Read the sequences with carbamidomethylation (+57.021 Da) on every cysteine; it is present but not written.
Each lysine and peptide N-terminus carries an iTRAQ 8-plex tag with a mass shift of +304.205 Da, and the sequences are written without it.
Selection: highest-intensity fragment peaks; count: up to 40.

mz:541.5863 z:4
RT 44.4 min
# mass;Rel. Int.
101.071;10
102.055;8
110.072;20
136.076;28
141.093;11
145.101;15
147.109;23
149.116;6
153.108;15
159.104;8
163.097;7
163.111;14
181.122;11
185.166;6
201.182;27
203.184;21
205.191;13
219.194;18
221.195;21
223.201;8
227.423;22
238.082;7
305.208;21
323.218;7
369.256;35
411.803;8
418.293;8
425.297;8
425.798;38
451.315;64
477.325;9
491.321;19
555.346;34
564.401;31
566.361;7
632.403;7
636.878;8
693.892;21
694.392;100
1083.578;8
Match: KLMQYDIVIK
Confidence: confident
Modifications: only the fixed ones; Formula: C79[13C]21H171N22[15N]3O24S; Precursor mass error: -4.8 ppm; Intensity explained: 52%; Bonds covered: 8 of 9; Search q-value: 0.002; Observed mass: 2162.316 Da; Residues whose order the peaks leave open: I7-V8
What each peak is: y1 = 451.315 | y2 = 564.401 | b1²⁺ = 369.256 | b2²⁺ = 425.798 | b3²⁺ = 491.321 | b4²⁺ = 555.346 | b5²⁺ = 636.878 | b6²⁺ = 694.392 | imm Q = 101.071 | imm Y = 136.076 | tag ion = 305.208

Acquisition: Derived from Capra hircus. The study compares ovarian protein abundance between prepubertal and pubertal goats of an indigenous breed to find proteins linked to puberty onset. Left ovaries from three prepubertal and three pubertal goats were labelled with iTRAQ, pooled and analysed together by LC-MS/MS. Experimental condition: strain: Anhui white goat; material: ovary; itraq mix: prepubertal and pubertal ovaries. Proteolysis: trypsin. MS instrument: Q Exactive HF.